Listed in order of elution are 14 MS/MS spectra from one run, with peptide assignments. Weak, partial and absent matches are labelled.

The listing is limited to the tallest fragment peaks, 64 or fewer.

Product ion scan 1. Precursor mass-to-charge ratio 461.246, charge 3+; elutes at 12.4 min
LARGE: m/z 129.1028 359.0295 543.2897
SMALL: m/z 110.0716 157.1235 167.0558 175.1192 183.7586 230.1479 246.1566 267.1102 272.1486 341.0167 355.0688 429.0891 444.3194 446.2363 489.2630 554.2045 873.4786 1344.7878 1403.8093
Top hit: KNEHTTKPAEAR 0.90
Modifications: none | Molecular formula: C57H96N20O20 | Bond coverage: 5 of 11 | Neutral mass: 1380.716 Da | Stretches of unproven order: K1-H4, T5-K7, A9-E10
Annotated peaks: y1 (175.1192) | y2 (246.1566) | y4 (446.2363) | y5 (543.2897) | y5^2+ (272.1486) | y8 (873.4786) | Imm-H (110.0716)

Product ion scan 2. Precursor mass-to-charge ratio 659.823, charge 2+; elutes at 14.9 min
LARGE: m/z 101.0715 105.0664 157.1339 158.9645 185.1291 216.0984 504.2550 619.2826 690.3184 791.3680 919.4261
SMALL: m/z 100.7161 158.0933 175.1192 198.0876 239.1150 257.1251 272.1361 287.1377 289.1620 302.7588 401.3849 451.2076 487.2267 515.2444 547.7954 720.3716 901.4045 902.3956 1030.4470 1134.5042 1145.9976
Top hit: IASQQTADSQNR 0.99
Modifications: none | Molecular formula: C51H87N19O22 | Bond coverage: 8 of 11 | Neutral mass: 1317.631 Da | Stretches of unproven order: I1-A2, S3-Q4, S9-Q10
Annotated peaks: y1 (175.1192) | y2 (289.1620) | y4 (504.2550) | y5 (619.2826) | y6 (690.3184) | y7 (791.3680) | y8 (919.4261) | b2 (185.1291) | y1-NH3 (158.0933) | y2-NH3 (272.1361) | y4-NH3 (487.2267) | y8-NH3 (902.3956) | y8-H2O^2+ (451.2076) | y9-H2O^2+ (515.2444) | a2 (157.1339) | SQ-H2O internal (198.0876) | SQ internal (216.0984) | QQ internal (257.1251) | ASQ internal (287.1377) | Imm-Q (101.0715)

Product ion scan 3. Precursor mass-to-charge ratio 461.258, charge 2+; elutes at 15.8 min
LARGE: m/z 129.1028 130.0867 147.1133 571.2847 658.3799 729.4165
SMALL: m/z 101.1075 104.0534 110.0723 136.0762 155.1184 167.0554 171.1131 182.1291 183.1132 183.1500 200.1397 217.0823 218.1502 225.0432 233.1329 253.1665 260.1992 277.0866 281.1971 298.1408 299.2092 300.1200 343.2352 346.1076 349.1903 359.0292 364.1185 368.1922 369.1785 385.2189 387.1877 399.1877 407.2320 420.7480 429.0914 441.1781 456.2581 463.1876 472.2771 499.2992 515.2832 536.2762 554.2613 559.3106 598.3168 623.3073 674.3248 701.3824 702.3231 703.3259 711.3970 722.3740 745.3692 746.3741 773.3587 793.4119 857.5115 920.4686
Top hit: KAVSEM(ox)LK 0.99
Modifications: oxidation on M6 | Molecular formula: C39H72N10O13S | Bond coverage: 7 of 7 | Neutral mass: 920.501 Da | Stretches of unproven order: none
Annotated peaks: y1 (147.1133) | y2 (260.1992) | y3 (407.2320) | y4 (536.2762) | y5 (623.3073) | y6 (722.3740) | y7 (793.4119) | b2 (200.1397) | b3 (299.2092) | b5 (515.2832) | y1-H2O (129.1028) | y1-NH3 (130.0867) | y3-CH4SO (343.2352) | y4-CH4SO (472.2771) | y5-CH4SO (559.3106) | y6-CH4SO (658.3799) | y7-CH4SO (729.4165) | b2-H2O (182.1291) | b2-NH3 (183.1132) | b3-H2O (281.1971) | b6-CH4SO (598.3168) | a1 (101.1075) | SEM(ox)-H2O internal (346.1076) | SEM(ox) internal (364.1185) | AVSE internal (387.1877) | VSEM(ox) internal (463.1876) | Imm-M (104.0534)
Apparently also in the isolation window: IRDADMAK, 2+, precursor 460.24. Ions: y2 (218.1502) | y3 (349.1903) | b3 (385.2189) | b4 (456.2581) | b5 (571.2847) | b6 (702.3231) | b7 (773.3587)

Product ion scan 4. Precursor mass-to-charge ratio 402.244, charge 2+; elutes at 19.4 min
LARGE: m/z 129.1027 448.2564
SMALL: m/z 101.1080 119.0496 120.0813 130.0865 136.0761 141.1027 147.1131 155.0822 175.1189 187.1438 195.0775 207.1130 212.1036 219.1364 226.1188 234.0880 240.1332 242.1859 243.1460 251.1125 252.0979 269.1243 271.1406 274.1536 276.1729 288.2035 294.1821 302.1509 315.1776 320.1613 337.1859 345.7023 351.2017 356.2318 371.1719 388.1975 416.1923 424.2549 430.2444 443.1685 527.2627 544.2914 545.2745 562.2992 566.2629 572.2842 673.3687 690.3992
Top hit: IKNPGFK 0.99
Modifications: none | Molecular formula: C38H62N10O9 | Bond coverage: 6 of 6 | Neutral mass: 802.473 Da | Stretches of unproven order: none
Annotated peaks: y1 (147.1131) | y2 (294.1821) | y3 (351.2017) | y4 (448.2564) | y5 (562.2992) | y6 (690.3992) | y6^2+ (345.7023) | b2 (242.1859) | b3 (356.2318) | y1-H2O (129.1027) | y1-NH3 (130.0865) | y2-H2O (276.1729) | y4-H2O (430.2444) | y5-NH3 (545.2745) | y6-NH3 (673.3687) | y6-NH3^2+ (337.1859) | PG internal (155.0822) | NP internal (212.1036) | KN internal (243.1460) | NPG internal (269.1243) | PGF internal (302.1509) | NPGF internal (416.1923) | Imm-K (101.1080) | Imm-F (120.0813)

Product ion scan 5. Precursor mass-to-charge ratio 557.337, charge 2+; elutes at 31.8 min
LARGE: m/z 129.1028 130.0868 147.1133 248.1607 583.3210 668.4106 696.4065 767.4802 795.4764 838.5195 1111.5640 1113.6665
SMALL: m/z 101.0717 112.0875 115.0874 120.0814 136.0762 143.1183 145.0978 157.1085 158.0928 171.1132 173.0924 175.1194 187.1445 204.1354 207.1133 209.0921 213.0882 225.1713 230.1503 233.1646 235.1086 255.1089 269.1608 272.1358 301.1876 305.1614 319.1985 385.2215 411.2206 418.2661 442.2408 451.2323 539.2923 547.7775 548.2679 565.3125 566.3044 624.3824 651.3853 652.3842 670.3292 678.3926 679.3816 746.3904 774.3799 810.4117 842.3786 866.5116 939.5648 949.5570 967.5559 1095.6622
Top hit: RDIPTIVATK 0.99
Modifications: none | Molecular formula: C49H88N14O15 | Bond coverage: 7 of 9 | Neutral mass: 1112.659 Da | Stretches of unproven order: R1-D2, P4-T5
Annotated peaks: y1 (147.1133) | y2 (248.1607) | y3 (319.1985) | y4 (418.2661) | b2 (272.1358) | b3 (385.2215) | b5 (583.3210) | b6 (696.4065) | b7 (795.4764) | b8 (866.5116) | b9 (967.5559) | y1-H2O (129.1028) | y1-NH3 (130.0868) | y2-H2O (230.1503) | y3-H2O (301.1876) | b2-NH3 (255.1089) | b5-H2O (565.3125) | b6-H2O (678.3926) | b6-NH3 (679.3816) | b9-H2O (949.5570) | a6 (668.4106) | a7 (767.4802) | a8 (838.5195) | a9 (939.5648) | p (1113.6665) | VA-CO internal (143.1183) | AT-CO internal (145.0978) | VA internal (171.1132) | AT internal (173.0924) | Imm-R-NH3 (112.0875)

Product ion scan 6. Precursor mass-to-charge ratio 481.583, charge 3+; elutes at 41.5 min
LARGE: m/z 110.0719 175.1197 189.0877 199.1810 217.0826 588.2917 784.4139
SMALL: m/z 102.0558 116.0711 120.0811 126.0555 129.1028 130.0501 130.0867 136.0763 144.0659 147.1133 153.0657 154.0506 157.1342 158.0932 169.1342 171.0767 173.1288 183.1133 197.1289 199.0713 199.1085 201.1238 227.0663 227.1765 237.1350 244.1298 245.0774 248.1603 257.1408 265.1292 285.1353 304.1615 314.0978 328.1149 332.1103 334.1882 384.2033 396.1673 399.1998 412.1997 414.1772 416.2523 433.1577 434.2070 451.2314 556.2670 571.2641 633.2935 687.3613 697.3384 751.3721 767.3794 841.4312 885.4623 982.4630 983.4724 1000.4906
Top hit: LLSEDTPVHFER 0.99
Modifications: none | Molecular formula: C64H99N17O21 | Bond coverage: 9 of 11 | Neutral mass: 1441.727 Da | Stretches of unproven order: S3-E4
Annotated peaks: y1 (175.1197) | y2 (304.1615) | y3 (451.2314) | y4 (588.2917) | y5 (687.3613) | y6 (784.4139) | y7 (885.4623) | y8 (1000.4906) | b2 (227.1765) | y1-NH3 (158.0932) | y3-NH3 (434.2070) | y4-NH3 (571.2641) | y9-H2O^2+ (556.2670) | a2 (199.1810) | PV-CO internal (169.1342) | LS-CO internal (173.1288) | LS-H2O internal (183.1133) | SE-CO internal (189.0877) | PV internal (197.1289) | SE-H2O internal (199.0713) | TP internal (199.1085) | LS internal (201.1238) | SE internal (217.0826) | ED-H2O internal (227.0663) | VH internal (237.1350) | ED internal (245.0774) | HF-CO internal (257.1408) | HF internal (285.1353) | SED-H2O internal (314.0978) | SED internal (332.1103) | PVH internal (334.1882) | VHF internal (384.2033) | HFE-H2O internal (396.1673) | HFE internal (414.1772) | SEDT internal (433.1577) | Imm-E (102.0558) | Imm-H (110.0719) | Imm-F (120.0811)

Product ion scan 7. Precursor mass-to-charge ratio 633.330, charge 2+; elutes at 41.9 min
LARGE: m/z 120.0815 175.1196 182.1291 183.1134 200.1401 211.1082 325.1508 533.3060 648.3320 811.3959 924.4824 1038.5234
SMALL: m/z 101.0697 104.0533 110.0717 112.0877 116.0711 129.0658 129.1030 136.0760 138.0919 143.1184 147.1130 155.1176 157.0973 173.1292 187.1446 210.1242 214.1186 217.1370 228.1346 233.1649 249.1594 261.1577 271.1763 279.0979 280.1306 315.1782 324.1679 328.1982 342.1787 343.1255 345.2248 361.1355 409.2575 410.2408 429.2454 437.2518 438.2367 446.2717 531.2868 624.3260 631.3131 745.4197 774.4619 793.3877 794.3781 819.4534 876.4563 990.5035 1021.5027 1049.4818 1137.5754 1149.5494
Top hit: QVNLYDSTGIR 0.99
Modifications: none | Molecular formula: C54H88N16O19 | Bond coverage: 8 of 10 | Neutral mass: 1264.645 Da | Stretches of unproven order: Q1-V2, G9-I10
Annotated peaks: y1 (175.1196) | y3 (345.2248) | y4 (446.2717) | y5 (533.3060) | y6 (648.3320) | y7 (811.3959) | y8 (924.4824) | y9 (1038.5234) | b2 (228.1346) | b3 (342.1787) | y2-NH3 (271.1763) | y3-NH3 (328.1982) | y4-NH3 (429.2454) | y6-NH3 (631.3131) | y7-H2O (793.3877) | y7-NH3 (794.3781) | y9-NH3 (1021.5027) | b2-H2O (210.1242) | b2-NH3 (211.1082) | b3-H2O (324.1679) | b3-NH3 (325.1508) | b4-H2O (437.2518) | b4-NH3 (438.2367) | a1 (101.0697) | a2 (200.1401) | p-H2O^2+ (624.3260) | VN internal (214.1186) | YD internal (279.0979) | DSTG internal (361.1355) | Imm-R-NH3 (112.0877) | Imm-Y (136.0760)

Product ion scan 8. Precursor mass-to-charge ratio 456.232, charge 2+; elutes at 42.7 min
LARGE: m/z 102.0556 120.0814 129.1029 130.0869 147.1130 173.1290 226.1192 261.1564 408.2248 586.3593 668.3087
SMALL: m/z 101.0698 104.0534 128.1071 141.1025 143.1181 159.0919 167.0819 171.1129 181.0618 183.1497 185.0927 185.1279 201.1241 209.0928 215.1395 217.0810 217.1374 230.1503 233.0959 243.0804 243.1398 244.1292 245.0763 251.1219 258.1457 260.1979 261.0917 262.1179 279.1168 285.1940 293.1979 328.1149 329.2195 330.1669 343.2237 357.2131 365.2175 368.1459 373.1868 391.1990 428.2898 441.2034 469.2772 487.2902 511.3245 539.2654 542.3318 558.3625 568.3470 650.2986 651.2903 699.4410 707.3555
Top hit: M(ox)DELFIK 0.85
Modifications: oxidation on M1 | Molecular formula: C41H66N8O13S | Bond coverage: 2 of 6 | Neutral mass: 910.449 Da | Stretches of unproven order: M1-F5
Annotated peaks: y1 (147.1130) | y2 (260.1979) | y1-H2O (129.1029) | y1-NH3 (130.0869) | b3-CH4SO (328.1149) | Imm-E (102.0556) | Imm-M (104.0534) | Imm-F (120.0814)
Apparently also in the isolation window: KTVVTGIEMFNK, 3+, precursor 456.25. Ions: b2 (230.1503) | y2 (261.1564) | b3 (329.2195) | y3 (408.2248) | b4 (428.2898) | y4 (539.2654) | b6 (586.3593) | y5 (668.3087) | b7 (699.4410)

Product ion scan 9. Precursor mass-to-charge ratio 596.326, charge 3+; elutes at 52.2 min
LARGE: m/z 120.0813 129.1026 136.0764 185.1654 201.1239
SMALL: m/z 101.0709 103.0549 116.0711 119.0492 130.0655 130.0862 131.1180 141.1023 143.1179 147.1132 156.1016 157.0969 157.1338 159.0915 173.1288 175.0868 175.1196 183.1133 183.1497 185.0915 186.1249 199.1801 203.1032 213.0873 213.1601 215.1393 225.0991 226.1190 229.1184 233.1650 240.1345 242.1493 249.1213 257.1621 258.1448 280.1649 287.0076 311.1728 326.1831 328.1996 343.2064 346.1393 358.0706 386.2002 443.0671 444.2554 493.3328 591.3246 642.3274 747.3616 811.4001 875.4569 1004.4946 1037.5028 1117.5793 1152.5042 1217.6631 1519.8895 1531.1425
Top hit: DILQTVIEKGDATQQK 0.90
Modifications: none | Molecular formula: C76H131N21O28 | Bond coverage: 6 of 15 | Neutral mass: 1785.956 Da | Stretches of unproven order: D1-I2, L3-V6, G10-Q15
Annotated peaks: y1 (147.1132) | y7 (747.3616) | y8 (875.4569) | y9 (1004.4946) | y10 (1117.5793) | b2 (229.1184) | y1-H2O (129.1026) | y1-NH3 (130.0862) | y2-H2O (257.1621) | y2-NH3 (258.1448) | y3-NH3 (386.2002) | a2 (201.1239) | Imm-Q (101.0709)

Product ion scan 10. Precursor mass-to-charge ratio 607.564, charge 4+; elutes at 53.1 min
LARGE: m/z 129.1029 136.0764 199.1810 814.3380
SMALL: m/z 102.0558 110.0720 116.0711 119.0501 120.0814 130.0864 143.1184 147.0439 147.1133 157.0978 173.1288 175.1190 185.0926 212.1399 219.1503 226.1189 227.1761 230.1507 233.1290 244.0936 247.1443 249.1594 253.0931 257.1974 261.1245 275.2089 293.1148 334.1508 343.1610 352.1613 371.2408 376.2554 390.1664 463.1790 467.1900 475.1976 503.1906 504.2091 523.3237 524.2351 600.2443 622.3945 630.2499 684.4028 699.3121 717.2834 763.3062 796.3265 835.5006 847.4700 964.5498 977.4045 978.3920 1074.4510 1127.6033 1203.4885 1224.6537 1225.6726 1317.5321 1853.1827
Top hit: LIYPSYDHVDPYENVVFTKK 0.99
Modifications: none | Molecular formula: C115H167N25O33 | Bond coverage: 10 of 19 | Neutral mass: 2426.227 Da | Stretches of unproven order: Y3-D10, N14-V15
Annotated peaks: y1 (147.1133) | y2 (275.2089) | y3 (376.2554) | y4 (523.3237) | y5 (622.3945) | y7 (835.5006) | y8 (964.5498) | y9 (1127.6033) | y10 (1224.6537) | b2 (227.1761) | y1-H2O (129.1029) | y1-NH3 (130.0864) | y2-H2O (257.1974) | a2 (199.1810) | PS-CO internal (157.0978) | PS internal (185.0926) | TK-H2O internal (212.1399) | VF-CO internal (219.1503) | TK internal (230.1507) | YP-CO internal (233.1290) | EN internal (244.0936) | VF internal (247.1443) | DH internal (253.0931) | YP internal (261.1245) | YE internal (293.1148) | ENV internal (343.1610) | DHV internal (352.1613) | PYE internal (390.1664) | DHVD internal (467.1900) | SYDH internal (503.1906) | PYEN internal (504.2091) | PSYDH internal (600.2443) | PSYDHV internal (699.3121) | Imm-E (102.0558) | Imm-H (110.0720) | Imm-F (120.0814) | Imm-Y (136.0764)

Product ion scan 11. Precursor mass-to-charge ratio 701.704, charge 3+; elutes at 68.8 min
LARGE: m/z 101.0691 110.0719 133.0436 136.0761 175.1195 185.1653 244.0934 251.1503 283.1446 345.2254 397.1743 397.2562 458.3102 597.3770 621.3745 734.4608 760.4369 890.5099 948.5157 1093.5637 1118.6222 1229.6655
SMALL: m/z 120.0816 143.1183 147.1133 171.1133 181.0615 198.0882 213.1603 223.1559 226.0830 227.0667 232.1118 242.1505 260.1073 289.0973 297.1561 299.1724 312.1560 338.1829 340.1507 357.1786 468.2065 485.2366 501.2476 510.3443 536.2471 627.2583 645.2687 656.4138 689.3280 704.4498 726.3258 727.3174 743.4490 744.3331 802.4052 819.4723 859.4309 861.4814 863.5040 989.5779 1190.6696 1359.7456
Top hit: QDIGAC(cam)VLQGLSTYSLHLK 0.99
Modifications: carbamidomethylation on C6 | Molecular formula: C92H151N25O29S | Bond coverage: 13 of 18 | Neutral mass: 2102.090 Da | Stretches of unproven order: Q1-D2, G4-A5, L8-Q9, G10-L11, H17-L18
Annotated peaks: y1 (147.1133) | y3 (397.2562) | y4 (510.3443) | y5 (597.3770) | y6 (760.4369) | y7 (861.4814) | y8 (948.5157) | y10 (1118.6222) | b2 (244.0934) | b3 (357.1786) | b5 (485.2366) | b6 (645.2687) | b7 (744.3331) | y11-NH3 (1229.6655) | b2-H2O (226.0830) | b2-NH3 (227.0667) | b3-NH3 (340.1507) | b4-NH3 (397.1743) | b5-NH3 (468.2065) | b6-H2O (627.2583) | b7-H2O (726.3258) | b7-NH3 (727.3174) | a1 (101.0691) | IG-CO internal (143.1183) | IG internal (171.1133) | VL-CO internal (185.1653) | VL internal (213.1603) | LH-CO internal (223.1559) | C(cam)V-CO internal (232.1118) | LQ internal (242.1505) | LH internal (251.1503) | C(cam)V internal (260.1073) | GAC(cam) internal (289.0973) | LQG internal (299.1724) | SLH internal (338.1829) | C(cam)VLQ internal (501.2476) | Imm-H (110.0719) | Imm-C(cam) (133.0436) | Imm-Y (136.0761)
Apparently also in the isolation window: YFSPDNDGIDDELYIGLR, 3+, precursor 701.33. Ions: y1 (175.1195) | y3 (345.2254) | y4 (458.3102) | y5 (621.3745) | y6 (734.4608) | y7 (863.5040)

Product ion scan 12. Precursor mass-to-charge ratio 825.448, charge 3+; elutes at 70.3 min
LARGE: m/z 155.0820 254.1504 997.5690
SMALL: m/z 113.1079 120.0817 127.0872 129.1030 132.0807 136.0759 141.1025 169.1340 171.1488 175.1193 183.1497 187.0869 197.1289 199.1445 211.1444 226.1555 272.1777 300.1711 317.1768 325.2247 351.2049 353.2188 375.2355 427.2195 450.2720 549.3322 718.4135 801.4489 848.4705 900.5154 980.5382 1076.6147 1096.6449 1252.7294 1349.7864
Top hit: IQDVRPIPNAPYYVEGIFNLR 0.60; else IAERC(cam)EVQLAYAIGVPFPVSVR 0.05
More than one sequence is compatible with the scan.
Neutral mass: 2473.322 Da
Annotated peaks, assuming the first: y1 (175.1193) | y7 (848.4705) | Imm-F (120.0817) | Imm-Y (136.0759)
Apparently also in the isolation window: LWPGVVPVPITDSIR, 2+, precursor 824.98. Ions: b2 (300.1711) | y3 (375.2355) | y7 (801.4489) | y8 (900.5154) | y9 (997.5690) | y12 (1252.7294) | y13 (1349.7864)

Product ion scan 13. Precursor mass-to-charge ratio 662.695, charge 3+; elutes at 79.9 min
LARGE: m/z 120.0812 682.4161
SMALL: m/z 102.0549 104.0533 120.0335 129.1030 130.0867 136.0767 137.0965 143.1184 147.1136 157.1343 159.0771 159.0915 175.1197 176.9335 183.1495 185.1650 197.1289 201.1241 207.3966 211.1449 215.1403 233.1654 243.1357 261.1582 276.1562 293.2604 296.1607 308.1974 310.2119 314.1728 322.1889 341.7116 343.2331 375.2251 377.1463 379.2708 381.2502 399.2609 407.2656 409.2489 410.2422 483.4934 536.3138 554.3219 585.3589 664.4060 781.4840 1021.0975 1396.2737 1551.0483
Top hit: ELALFGGDISAMVPPIVEK 0.90
Modifications: none | Molecular formula: C91H148N20O27S | Bond coverage: 8 of 18 | Neutral mass: 1985.063 Da | Stretches of unproven order: E1-L2, L4-M12, P15-I16
Annotated peaks: y1 (147.1136) | y2 (276.1562) | y3 (375.2251) | y5 (585.3589) | y6 (682.4161) | y6^2+ (341.7116) | y7 (781.4840) | b2 (243.1357) | b3 (314.1728) | y1-H2O (129.1030) | y1-NH3 (130.0867) | y6-H2O (664.4060) | b3-H2O (296.1607) | b4-H2O (409.2489) | a1 (102.0549) | a2 (215.1403) | SA internal (159.0771) | PI-CO internal (183.1495) | VP internal (197.1289) | IS internal (201.1241) | PI internal (211.1449) | LF-CO internal (233.1654) | LF internal (261.1582) | PPI internal (308.1974) | PIV internal (310.2119) | FGGD internal (377.1463) | VPPI internal (407.2656) | PPIVE internal (536.3138) | Imm-M (104.0533) | Imm-F (120.0812)

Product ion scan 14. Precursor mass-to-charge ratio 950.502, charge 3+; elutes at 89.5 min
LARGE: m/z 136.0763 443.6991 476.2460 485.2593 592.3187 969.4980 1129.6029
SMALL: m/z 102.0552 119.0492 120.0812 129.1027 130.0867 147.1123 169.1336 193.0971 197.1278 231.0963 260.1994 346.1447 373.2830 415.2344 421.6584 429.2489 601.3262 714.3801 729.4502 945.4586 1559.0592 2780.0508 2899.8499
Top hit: VPFAIADATTLTEAGYVGEDVENILLK 0.90
Modifications: none | Molecular formula: C129H205N29O43 | Bond coverage: 8 of 26 | Neutral mass: 2848.484 Da | Stretches of unproven order: V1-P2, F3-A4, I5-D7, A8-V17, G18-V21, E22-I24
Annotated peaks: y1 (147.1123) | y2 (260.1994) | y3 (373.2830) | y6 (729.4502) | y10 (1129.6029) | b2 (197.1278) | b4 (415.2344) | b7 (714.3801) | y1-H2O (129.1027) | y1-NH3 (130.0867) | b10-H2O (969.4980) | a2 (169.1336) | TE internal (231.0963) | PFAI internal (429.2489) | Imm-E (102.0552) | Imm-F (120.0812) | Imm-Y (136.0763)

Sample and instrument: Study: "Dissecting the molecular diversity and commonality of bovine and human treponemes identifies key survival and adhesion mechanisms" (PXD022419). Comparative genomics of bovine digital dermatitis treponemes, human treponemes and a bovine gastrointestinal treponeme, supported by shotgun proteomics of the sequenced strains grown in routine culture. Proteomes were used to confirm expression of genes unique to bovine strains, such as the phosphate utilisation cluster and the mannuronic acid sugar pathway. Experimental condition: material: cell pellet. The proteins underwent trypsin digestion. Instrument used: Q Exactive.